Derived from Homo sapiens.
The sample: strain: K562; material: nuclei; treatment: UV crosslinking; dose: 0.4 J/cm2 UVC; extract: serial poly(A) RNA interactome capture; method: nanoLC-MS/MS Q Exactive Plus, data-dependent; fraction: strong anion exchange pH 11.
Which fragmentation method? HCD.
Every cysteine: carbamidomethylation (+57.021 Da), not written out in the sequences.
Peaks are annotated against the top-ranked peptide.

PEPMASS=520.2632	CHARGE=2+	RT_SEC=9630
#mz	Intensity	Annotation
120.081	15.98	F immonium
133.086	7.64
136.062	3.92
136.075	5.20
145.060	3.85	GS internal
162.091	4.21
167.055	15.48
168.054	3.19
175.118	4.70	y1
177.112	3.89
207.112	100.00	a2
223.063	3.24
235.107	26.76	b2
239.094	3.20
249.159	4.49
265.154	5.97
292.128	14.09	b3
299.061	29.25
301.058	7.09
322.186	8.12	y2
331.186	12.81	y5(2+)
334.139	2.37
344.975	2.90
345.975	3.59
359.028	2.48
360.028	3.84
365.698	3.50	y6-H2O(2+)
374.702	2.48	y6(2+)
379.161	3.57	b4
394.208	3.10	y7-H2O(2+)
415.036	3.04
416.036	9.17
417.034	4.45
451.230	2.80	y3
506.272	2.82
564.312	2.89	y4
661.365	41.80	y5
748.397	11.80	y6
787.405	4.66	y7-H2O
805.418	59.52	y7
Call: SFGSPLEFR
Match probability: 99%
Calculated monoisotopic mass: 1038.5134 Da | Matched intensity: 71% | Bonds covered: 7 of 8 | Observed mass: 1038.512 Da